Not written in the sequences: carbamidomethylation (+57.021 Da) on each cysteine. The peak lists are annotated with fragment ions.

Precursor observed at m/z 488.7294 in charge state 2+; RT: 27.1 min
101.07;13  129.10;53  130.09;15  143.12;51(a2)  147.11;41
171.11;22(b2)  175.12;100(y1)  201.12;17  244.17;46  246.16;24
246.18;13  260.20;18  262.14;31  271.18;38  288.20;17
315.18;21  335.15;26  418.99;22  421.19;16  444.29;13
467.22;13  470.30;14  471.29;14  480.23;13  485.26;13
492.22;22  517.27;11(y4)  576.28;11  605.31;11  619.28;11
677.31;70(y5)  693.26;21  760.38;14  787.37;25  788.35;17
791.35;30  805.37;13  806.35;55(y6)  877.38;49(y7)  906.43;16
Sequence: VAECENVR - 0.99
PTMs: only the fixed ones
Mass error: -0.1 ppm
Bond coverage: 5 of 7
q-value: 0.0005
From protein: Cilia- and flagella-associated protein 58 central coiled coil domain-containing protein (g.34947, A0A1B6ES40)
Order not shown by the fragments: E5-V7

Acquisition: Recorded for this sample: organism: Cuerna striata; material: spermatostyles (pooled from several males); extract: SDS-PAGE gel slice, in-gel tryptic digest; fraction: gel slice 2. The sample was digested using trypsin. Instrument for these spectra: Orbitrap Fusion Lumos.